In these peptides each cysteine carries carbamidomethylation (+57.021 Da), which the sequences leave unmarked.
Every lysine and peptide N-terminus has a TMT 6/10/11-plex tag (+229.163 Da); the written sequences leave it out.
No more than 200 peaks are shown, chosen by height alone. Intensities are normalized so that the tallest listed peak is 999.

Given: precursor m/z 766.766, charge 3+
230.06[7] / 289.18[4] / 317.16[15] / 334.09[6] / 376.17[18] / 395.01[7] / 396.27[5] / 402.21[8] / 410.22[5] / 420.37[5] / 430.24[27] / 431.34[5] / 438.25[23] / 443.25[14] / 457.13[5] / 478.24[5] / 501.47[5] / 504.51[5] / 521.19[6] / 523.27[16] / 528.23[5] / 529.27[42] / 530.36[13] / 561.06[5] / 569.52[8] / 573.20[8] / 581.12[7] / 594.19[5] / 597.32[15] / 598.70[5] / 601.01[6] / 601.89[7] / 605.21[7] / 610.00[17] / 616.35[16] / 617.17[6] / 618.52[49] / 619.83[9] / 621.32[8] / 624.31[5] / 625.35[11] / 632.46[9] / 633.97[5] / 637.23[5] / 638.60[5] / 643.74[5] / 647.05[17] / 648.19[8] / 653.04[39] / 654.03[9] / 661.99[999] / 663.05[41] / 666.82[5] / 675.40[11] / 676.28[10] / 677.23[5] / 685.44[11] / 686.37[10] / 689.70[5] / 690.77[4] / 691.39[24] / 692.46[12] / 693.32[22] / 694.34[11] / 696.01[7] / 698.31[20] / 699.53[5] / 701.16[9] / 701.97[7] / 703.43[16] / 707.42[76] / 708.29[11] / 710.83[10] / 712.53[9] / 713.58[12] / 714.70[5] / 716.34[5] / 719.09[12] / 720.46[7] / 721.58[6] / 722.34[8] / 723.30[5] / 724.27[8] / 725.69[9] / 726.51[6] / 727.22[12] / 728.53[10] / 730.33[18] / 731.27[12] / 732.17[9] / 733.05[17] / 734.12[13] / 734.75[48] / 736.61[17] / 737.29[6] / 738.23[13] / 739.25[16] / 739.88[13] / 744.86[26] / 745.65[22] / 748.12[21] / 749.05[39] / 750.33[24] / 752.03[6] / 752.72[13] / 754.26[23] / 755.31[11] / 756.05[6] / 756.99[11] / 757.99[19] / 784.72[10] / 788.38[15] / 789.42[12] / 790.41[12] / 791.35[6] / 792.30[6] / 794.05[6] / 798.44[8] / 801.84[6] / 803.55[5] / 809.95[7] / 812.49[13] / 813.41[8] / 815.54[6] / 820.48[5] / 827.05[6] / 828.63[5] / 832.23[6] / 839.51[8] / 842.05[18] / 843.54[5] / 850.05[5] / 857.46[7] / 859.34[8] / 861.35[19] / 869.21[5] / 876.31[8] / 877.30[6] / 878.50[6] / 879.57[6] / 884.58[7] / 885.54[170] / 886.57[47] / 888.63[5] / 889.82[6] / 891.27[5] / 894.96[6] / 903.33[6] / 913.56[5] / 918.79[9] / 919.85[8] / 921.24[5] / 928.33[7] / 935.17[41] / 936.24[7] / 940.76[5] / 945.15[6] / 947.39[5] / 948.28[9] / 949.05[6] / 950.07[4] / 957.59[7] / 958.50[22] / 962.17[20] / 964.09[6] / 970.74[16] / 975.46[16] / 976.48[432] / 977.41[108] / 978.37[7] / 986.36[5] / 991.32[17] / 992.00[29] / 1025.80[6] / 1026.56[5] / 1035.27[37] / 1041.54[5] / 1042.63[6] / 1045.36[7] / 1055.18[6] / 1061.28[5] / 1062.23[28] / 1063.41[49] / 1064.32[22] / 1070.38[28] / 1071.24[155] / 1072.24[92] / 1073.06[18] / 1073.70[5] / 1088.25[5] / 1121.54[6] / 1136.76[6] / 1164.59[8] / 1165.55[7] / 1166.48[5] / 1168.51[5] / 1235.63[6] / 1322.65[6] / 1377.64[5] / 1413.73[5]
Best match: SLVSSSADSPPRPPPAFK (99%)
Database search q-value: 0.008
Protein: Reticulon-4 (Rtn4, Q99P72)
Location: 8-25
Organism: Mus musculus
Precursor neutral mass: 2297.276 Da
Termini: one end was not made by the enzyme
Stretches of unproven order: S4-D8, P10-R12, P15-F17
Interpreted peaks:
  430.24 b2+
  431.34 b2+ isotope
  529.27 b3+
  530.36 b3+ isotope
  618.52 y9++
  653.04 y10-H2O++
  661.99 y10++
  691.39 y4+
  692.46 y4+ isotope
  698.31 b12-H2O++
  707.42 b12++
  885.54 y6+
  886.57 y6+ isotope
  935.17 y16++
  958.50 b8-H2O+
  962.17 b17++
  976.48 b8+
  977.41 b8+ isotope
  992.00 y17++
  1063.41 b9+
  1064.32 b9+ isotope

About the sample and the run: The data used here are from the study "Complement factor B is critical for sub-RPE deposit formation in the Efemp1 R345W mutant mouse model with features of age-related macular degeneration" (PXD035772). The sample material stems from Mus musculus. The enzyme used for digestion was trypsin. Fragmentation: CID; instrument: Orbitrap Fusion Lumos. The fragment scans are low resolution (about ±0.5 m/z).